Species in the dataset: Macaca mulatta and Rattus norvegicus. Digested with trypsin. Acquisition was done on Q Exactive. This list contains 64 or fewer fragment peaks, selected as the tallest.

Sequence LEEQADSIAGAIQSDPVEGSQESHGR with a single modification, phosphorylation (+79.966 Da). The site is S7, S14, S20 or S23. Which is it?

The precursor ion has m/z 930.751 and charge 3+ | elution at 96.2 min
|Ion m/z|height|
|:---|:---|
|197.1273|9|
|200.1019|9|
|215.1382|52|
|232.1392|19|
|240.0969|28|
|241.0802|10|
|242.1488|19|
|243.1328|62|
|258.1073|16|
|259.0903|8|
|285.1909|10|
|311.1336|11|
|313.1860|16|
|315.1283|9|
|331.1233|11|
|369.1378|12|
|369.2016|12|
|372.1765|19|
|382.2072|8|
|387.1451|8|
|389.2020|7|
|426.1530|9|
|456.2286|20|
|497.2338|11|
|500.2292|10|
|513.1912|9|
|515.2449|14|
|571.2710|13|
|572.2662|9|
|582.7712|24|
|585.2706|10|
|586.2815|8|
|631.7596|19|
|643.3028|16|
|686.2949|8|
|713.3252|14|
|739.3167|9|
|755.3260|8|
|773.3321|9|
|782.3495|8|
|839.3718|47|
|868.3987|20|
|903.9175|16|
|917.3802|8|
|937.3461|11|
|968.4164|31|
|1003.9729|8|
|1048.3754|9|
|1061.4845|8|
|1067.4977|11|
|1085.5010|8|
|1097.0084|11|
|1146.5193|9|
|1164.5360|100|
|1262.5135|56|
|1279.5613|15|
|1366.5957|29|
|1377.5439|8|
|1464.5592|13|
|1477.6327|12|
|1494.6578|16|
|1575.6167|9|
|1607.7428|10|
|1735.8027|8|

With the modification on S20 there is a fit to y4 at 456.2286, y5 at 585.2706 and y6 at 713.3252; with it on S23 there is not. Putting the modification on S20 matches y11++ at 631.7596, y8 at 937.3461 and y11 at 1262.5135; putting it on S14 does not. Fits S20, not S7: y11++ at 631.7596, y11 at 1262.5135 and y13 at 1464.5592. Position of the modification: S20. Written out: LEEQADSIAGAIQSDPVEGS[+79.9663]QESHGR.

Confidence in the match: probable, 90%
Fragment ions:
m/z 197.1273: internal PV
m/z 200.1019: internal QA
m/z 215.1382: a2
m/z 232.1392: y2
m/z 240.0969: internal EQ-H2O
m/z 241.0802: internal EE-H2O
m/z 242.1488: internal IQ
m/z 243.1328: b2
m/z 258.1073: internal EQ
m/z 259.0903: internal EE
m/z 313.1860: internal AIQ
m/z 315.1283: internal QAD
m/z 331.1233: internal QSD
m/z 369.2016: y3
m/z 372.1765: b3
m/z 456.2286: y4
m/z 500.2292: b4
m/z 571.2710: b5
m/z 582.7712: y11-H3PO4++
m/z 585.2706: y5
m/z 631.7596: y11++
m/z 686.2949: b6
m/z 713.3252: y6
m/z 755.3260: b7-H2O
m/z 773.3321: b7
m/z 782.3495: y7-H3PO4
m/z 839.3718: y8-H3PO4
m/z 868.3987: b8-H2O
m/z 903.9175: y18-H3PO4++
m/z 917.3802: y17++
m/z 937.3461: y8
m/z 968.4164: y9-H3PO4
m/z 1003.9729: y20-H3PO4++
m/z 1048.3754: y9-H2O
m/z 1061.4845: y21-H3PO4++
m/z 1067.4977: b11-H2O
m/z 1085.5010: b11
m/z 1097.0084: y22-H3PO4++
m/z 1164.5360: y11-H3PO4
m/z 1262.5135: y11
m/z 1279.5613: y12-H3PO4
m/z 1366.5957: y13-H3PO4
m/z 1377.5439: y12
m/z 1464.5592: y13
m/z 1494.6578: y14-H3PO4
m/z 1575.6167: y14-NH3
m/z 1607.7428: b16-H2O
m/z 1735.8027: y17-H3PO4